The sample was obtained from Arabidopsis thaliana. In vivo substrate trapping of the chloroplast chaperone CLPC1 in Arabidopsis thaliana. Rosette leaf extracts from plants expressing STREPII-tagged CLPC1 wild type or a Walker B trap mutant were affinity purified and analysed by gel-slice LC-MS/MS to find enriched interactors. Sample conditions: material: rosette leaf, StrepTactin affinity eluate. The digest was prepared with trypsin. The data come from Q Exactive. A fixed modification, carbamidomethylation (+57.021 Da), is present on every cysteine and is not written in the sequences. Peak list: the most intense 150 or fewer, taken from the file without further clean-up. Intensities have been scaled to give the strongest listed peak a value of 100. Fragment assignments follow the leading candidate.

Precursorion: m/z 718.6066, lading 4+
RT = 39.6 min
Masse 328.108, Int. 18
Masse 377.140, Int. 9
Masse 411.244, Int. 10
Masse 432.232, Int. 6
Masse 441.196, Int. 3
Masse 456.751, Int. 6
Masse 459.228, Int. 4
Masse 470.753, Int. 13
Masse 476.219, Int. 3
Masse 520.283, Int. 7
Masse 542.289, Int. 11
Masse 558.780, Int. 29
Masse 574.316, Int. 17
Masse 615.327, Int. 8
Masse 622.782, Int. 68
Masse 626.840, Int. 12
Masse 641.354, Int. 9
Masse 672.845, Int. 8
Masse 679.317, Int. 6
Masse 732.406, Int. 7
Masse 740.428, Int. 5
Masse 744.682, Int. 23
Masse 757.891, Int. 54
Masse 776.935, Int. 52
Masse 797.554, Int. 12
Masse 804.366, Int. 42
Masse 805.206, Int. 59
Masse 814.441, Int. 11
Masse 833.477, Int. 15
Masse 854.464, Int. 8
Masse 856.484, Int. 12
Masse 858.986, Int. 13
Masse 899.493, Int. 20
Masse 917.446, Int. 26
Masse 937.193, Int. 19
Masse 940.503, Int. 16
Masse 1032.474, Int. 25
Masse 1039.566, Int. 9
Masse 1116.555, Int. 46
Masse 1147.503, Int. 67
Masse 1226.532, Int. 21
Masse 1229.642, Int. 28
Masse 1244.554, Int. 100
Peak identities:
411.24  y3 +VHR
574.32  y4 +Y
804.37  y6 +DD
917.45  y7 +I
459.23  y7(2+)
1032.47  y8 +D
1147.50  y9 +N(deam)
1244.55  y10 +P
622.78  y10(2+)
679.32  y11(2+) +L
732.41  b7
940.50  b9 +AH
470.75  b9(2+)
1039.57  b10 +V
520.28  b10(2+)
626.84  b12(2+) +VN
757.89  b14(2+) +FD
814.44  b15(2+) +L
1226.53  y10-H2O
615.33  b6-H2O
441.20  int DLPN(deam)
641.35  int PHVAHV
Putative IDs: {"GLDIPHVAHVVNFDLPN(deam)DIDDYVHR": 0.99}
Modified residues: deamidation on N17
Precursor error: -0.5 ppm
Residues the ladder does not order: G1-V7, A8-H9, V11-N12, F13-D14, V23-R25